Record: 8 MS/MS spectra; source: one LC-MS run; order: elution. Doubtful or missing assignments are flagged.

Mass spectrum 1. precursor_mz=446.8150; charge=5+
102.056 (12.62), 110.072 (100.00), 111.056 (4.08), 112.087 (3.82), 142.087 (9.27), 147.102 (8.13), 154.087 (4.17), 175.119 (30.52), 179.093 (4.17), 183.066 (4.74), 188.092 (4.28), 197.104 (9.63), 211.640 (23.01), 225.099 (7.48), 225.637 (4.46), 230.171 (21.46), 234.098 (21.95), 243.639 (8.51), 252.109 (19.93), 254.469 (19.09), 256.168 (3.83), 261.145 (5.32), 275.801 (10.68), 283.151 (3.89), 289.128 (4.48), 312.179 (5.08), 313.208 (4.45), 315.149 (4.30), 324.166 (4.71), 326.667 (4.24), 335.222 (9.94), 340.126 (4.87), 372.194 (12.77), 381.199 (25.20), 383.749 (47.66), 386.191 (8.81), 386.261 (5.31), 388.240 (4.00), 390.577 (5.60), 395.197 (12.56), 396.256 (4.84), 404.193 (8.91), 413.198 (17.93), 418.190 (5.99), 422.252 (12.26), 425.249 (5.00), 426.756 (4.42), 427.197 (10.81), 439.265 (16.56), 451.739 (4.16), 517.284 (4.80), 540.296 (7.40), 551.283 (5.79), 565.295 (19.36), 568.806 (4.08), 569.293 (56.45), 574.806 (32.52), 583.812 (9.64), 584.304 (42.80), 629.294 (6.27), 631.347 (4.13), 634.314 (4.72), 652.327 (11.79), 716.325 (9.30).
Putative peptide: [TMT6plex]-M[Oxidation]HDSHLSS[Phospho]DEPK[TMT6plex]HR
How sure: highly likely, 85%
Also possible: [TMT6plex]-M[Oxidation]HDSHLS[Phospho]SDEPK[TMT6plex]HR (less likely, 10%)
Peaks accounted for, assuming the first:
m/z 175.119: y1
m/z 312.179: y2
m/z 335.222: y3 2+
m/z 383.749: y4 2+
m/z 256.168: y4 3+
m/z 629.294: b3
m/z 315.149: b3 2+
m/z 716.325: b4
m/z 427.197: b5 2+
m/z 439.265: y5-H2O 2+
m/z 540.296: y7-H3PO4 2+
m/z 583.812: y8-H3PO4 2+
m/z 565.295: b3-CH4SO
m/z 652.327: b4-CH4SO
m/z 418.190: b5-H2O 2+
m/z 340.126: int. HDS
m/z 102.056: imm(E)
m/z 110.072: imm(H)
m/z 112.087: imm(R-NH3)
m/z 230.171: whole tag

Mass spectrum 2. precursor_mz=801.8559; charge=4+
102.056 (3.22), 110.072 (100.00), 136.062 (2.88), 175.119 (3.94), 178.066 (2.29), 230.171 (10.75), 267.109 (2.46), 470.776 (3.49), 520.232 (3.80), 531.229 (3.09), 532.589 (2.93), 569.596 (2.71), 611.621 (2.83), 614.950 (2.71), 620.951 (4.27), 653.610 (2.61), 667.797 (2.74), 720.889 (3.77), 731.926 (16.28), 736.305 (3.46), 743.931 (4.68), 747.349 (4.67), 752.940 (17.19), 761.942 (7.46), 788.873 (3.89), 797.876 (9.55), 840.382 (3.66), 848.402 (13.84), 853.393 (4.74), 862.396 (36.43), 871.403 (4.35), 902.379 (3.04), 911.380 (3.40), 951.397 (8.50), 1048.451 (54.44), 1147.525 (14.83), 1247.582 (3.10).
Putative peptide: [TMT6plex]-AESGRNHGES[Phospho]QETEHVVPSQSEC[Carbamidomethyl]QGR
How sure: about even, 50%
Also possible: [TMT6plex]-AES[Phospho]GRNHGESQETEHVVPSQSEC[Carbamidomethyl]QGR (about even, 40%)
Peaks accounted for, assuming the first:
m/z 175.119: y1
m/z 520.232: y4
m/z 736.305: y6
m/z 951.397: y8
m/z 1048.451: y9
m/z 1147.525: y10
m/z 667.797: b10 2+
m/z 531.229: b12 3+
m/z 911.380: b14 2+
m/z 653.610: b15 3+
m/z 747.349: b12-H3PO4 2+
m/z 797.876: b13-H3PO4 2+
m/z 862.396: b14-H3PO4 2+
m/z 902.379: b14-H2O 2+
m/z 267.109: int. EH
m/z 102.056: imm(E)
m/z 110.072: imm(H)
m/z 230.171: whole tag

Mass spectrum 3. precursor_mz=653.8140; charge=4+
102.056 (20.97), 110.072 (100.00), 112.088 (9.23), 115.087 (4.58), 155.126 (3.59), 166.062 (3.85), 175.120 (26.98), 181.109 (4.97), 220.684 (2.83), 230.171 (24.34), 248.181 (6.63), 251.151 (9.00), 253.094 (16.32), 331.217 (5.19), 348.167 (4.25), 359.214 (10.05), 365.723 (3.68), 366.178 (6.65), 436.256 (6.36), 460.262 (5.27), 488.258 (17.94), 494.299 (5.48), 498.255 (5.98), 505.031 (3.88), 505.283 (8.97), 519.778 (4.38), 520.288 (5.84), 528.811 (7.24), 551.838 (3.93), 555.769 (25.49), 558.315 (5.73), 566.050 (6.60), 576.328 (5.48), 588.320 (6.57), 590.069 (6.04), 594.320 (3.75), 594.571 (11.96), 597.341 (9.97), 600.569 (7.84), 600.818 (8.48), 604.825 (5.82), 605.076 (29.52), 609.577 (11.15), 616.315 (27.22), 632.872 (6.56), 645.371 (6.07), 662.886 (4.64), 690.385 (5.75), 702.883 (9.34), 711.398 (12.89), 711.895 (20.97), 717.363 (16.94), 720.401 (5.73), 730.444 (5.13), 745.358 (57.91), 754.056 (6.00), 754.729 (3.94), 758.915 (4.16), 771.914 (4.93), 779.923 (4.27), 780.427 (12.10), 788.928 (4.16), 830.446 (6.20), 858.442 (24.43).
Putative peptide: [TMT6plex]-EEQELHDIHS[Phospho]TRS[Phospho]K[TMT6plex]ER
How sure: highly likely, 85%
Also possible: [TMT6plex]-EEQELHDIHST[Phospho]RS[Phospho]K[TMT6plex]ER (less likely, 10%)
Peaks accounted for, assuming the first:
m/z 175.120: y1
m/z 331.217: y3 2+
m/z 359.214: b1
m/z 488.258: b2
m/z 616.315: b3
m/z 745.358: b4
m/z 858.442: b5
m/z 498.255: b6 2+
m/z 555.769: b7 2+
m/z 730.444: y4-H3PO4
m/z 365.723: y4-H3PO4 2+
m/z 494.299: y6-H3PO4 2+
m/z 460.262: a2
m/z 588.320: a3
m/z 717.363: a4
m/z 830.446: a5
m/z 251.151: int. LH
m/z 253.094: int. HD
m/z 366.178: int. LHD
m/z 102.056: imm(E)
m/z 110.072: imm(H)
m/z 112.088: imm(R-NH3)
m/z 230.171: whole tag

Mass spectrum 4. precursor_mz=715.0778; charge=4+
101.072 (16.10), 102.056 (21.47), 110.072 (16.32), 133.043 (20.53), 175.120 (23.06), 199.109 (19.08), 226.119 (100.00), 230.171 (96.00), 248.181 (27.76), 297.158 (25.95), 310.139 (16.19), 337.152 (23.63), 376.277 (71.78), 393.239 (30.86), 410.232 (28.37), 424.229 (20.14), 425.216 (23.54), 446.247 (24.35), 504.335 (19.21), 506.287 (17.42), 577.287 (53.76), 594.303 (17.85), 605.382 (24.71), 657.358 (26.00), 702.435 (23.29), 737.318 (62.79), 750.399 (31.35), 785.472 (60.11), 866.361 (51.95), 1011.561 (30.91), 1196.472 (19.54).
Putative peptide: [TMT6plex]-SEMC[Carbamidomethyl]ENSEQPQAQPET[Phospho]PTQK[TMT6plex]
How sure: almost certain, 99%
Peaks accounted for:
m/z 376.277: y1
m/z 504.335: y2
m/z 605.382: y3
m/z 702.435: y4
m/z 446.247: b2
m/z 577.287: b3
m/z 737.318: b4
m/z 866.361: b5
m/z 1196.472: b8
m/z 785.472: y5-H3PO4
m/z 393.239: y5-H3PO4 2+
m/z 1011.561: y7-H3PO4
m/z 506.287: y7-H3PO4 2+
m/z 199.109: int. PT
m/z 226.119: int. QP
m/z 297.158: int. PQA
m/z 425.216: int. QPQA
m/z 101.072: imm(Q)
m/z 102.056: imm(E)
m/z 133.043: imm(C(cam))
m/z 230.171: whole tag

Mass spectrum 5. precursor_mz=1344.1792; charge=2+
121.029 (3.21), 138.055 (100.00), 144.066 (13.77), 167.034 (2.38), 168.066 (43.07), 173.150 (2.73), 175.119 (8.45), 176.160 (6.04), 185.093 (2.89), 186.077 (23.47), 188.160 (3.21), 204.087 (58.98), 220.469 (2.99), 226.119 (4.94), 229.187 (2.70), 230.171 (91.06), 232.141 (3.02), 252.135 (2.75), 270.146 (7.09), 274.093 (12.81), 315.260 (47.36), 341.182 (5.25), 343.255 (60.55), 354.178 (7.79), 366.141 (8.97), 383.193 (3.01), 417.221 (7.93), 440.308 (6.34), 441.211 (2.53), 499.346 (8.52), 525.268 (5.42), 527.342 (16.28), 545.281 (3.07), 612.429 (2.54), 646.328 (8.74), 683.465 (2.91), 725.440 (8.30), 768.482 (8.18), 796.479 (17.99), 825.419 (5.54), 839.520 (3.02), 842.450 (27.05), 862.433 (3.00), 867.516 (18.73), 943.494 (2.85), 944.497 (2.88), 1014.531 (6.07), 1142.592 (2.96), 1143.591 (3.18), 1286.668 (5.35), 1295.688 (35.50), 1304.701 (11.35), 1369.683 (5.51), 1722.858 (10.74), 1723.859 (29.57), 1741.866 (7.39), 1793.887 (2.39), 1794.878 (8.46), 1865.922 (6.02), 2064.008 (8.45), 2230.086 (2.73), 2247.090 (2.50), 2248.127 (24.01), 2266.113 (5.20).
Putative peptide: [TMT6plex]-LPSPTAAPQQS[Phospho]ASQATPVTQGQGR
How sure: about even, 55%
Also possible: [TMT6plex]-LPSPTAAPQQSAS[Phospho]QATPVTQGQGR (about even, 45%)
Peaks accounted for, assuming the first:
m/z 175.119: y1
m/z 232.141: y2
m/z 417.221: y4
m/z 545.281: y5
m/z 646.328: y6
m/z 842.450: y8
m/z 943.494: y9
m/z 1014.531: y10
m/z 1142.592: y11
m/z 343.255: b1
m/z 440.308: b2
m/z 527.342: b3
m/z 725.440: b5
m/z 796.479: b6
m/z 867.516: b7
m/z 825.419: y8-NH3
m/z 1722.858: y17-H3PO4
m/z 1793.887: y18-H3PO4
m/z 1369.683: b11-H2O
m/z 315.260: a1
m/z 499.346: a3
m/z 768.482: a6
m/z 839.520: a7
m/z 252.135: int. PTA-H2O
m/z 270.146: int. PTA
m/z 341.182: int. PTAA
m/z 354.178: int. PQQ
m/z 383.193: int. PSPT
m/z 525.268: int. PSPTAA
m/z 230.171: whole tag
m/z 944.497: y9 iso1
m/z 1143.591: y11 iso1

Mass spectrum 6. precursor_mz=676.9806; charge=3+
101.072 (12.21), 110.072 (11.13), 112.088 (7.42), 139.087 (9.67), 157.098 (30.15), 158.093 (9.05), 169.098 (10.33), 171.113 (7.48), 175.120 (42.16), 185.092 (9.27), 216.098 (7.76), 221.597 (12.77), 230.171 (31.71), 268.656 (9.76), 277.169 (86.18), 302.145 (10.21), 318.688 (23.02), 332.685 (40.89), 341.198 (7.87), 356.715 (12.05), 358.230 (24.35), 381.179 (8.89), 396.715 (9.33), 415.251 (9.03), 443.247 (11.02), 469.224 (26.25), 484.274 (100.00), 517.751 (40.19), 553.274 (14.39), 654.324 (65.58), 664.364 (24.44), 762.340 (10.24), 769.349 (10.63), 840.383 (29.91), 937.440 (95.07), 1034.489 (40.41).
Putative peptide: [TMT6plex]-QGS[Phospho]PTQSPPADTSFGSR
How sure: highly likely, 95%
Peaks accounted for:
m/z 175.120: y1
m/z 553.274: y5
m/z 654.324: y6
m/z 769.349: y7
m/z 840.383: y8
m/z 937.440: y9
m/z 469.224: y9 2+
m/z 1034.489: y10
m/z 517.751: y10 2+
m/z 358.230: b1
m/z 415.251: b2
m/z 158.093: y1-NH3
m/z 302.145: y3-NH3
m/z 484.274: b3-H3PO4
m/z 762.340: b5-H2O
m/z 157.098: int. SP-CO
m/z 169.098: int. PA
m/z 185.092: int. SP
m/z 216.098: int. QS
m/z 381.179: int. PPAD
m/z 101.072: imm(Q)
m/z 112.088: imm(R-NH3)
m/z 230.171: whole tag

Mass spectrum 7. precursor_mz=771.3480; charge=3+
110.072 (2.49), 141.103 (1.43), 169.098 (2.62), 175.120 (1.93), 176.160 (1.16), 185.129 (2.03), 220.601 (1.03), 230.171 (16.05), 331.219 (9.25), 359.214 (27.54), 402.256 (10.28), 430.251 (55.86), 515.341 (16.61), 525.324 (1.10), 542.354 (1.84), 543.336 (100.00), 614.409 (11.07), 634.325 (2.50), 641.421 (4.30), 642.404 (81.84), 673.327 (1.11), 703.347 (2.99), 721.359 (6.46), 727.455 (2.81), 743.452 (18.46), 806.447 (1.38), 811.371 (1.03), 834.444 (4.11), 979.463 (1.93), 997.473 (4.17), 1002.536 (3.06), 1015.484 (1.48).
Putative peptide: [TMT6plex]-TSSESIVS[Phospho]VPASSTSGS[Phospho]PSR
How sure: about even, 45%
Also possible: [TMT6plex]-TSSESIVS[Phospho]VPASSTSGSPS[Phospho]R (less likely, 15%); [TMT6plex]-TSSESIVS[Phospho]VPASSTS[Phospho]GSPSR (less likely, 10%); [TMT6plex]-TSSESIVS[Phospho]VPASST[Phospho]SGSPSR (less likely, 5%)
Peaks accounted for, assuming the first:
m/z 175.120: y1
m/z 331.219: b1
m/z 634.325: b4
m/z 721.359: b5
m/z 834.444: b6
m/z 673.327: y7-H3PO4
m/z 1015.484: y11-H3PO4
m/z 703.347: b5-H2O
m/z 1002.536: b8-H3PO4
m/z 806.447: a6
m/z 230.171: whole tag

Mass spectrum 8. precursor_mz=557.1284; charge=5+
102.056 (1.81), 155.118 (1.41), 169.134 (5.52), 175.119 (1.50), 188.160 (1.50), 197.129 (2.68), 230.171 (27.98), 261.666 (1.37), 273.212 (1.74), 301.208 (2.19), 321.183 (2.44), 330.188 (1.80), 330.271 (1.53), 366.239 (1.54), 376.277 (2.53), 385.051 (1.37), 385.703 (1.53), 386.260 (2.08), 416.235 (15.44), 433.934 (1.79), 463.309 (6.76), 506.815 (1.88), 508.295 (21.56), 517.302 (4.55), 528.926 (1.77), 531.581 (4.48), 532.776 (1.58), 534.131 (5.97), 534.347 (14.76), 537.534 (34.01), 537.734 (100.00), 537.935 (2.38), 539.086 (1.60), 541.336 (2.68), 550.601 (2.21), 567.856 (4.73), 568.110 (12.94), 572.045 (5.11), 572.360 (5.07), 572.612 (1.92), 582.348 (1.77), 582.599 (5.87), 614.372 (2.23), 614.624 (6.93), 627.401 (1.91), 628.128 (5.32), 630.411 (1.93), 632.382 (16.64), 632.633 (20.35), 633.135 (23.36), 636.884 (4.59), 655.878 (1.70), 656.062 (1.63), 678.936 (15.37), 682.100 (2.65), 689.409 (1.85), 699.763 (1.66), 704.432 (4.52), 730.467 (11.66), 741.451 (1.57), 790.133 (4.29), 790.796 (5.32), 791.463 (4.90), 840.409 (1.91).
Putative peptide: [TMT6plex]-ADS[Phospho]RESLK[TMT6plex]PATK[TMT6plex]PVASK[TMT6plex]
How sure: more likely than not, 75%
Also possible: [TMT6plex]-ADSRES[Phospho]LK[TMT6plex]PATK[TMT6plex]PVASK[TMT6plex] (less likely, 25%)
Peaks accounted for, assuming the first:
m/z 376.277: y1
m/z 463.309: y2
m/z 534.347: y3
m/z 730.467: y5
m/z 630.411: y8 2+
m/z 678.936: y9 2+
m/z 572.045: y10 3+
m/z 301.208: b1
m/z 416.235: b2
m/z 321.183: b4-H3PO4 2+
m/z 385.703: b5-H3PO4 2+
m/z 273.212: a1
m/z 537.534: p-H3PO4 5+
m/z 627.401: int. K[TMT6plex]PAT
m/z 102.056: imm(E)
m/z 230.171: whole tag
m/z 537.734: p-H3PO4 5+ iso1
m/z 537.935: p-H3PO4 5+ iso2

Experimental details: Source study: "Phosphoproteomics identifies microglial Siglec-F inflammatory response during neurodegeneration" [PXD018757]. This sample is of Mus musculus origin. Experimental condition: method: TMT labelled, phosphopeptide enrichment, LC-MS/MS. Peptides were generated by digestion with trypsin. Dissociation method: HCD.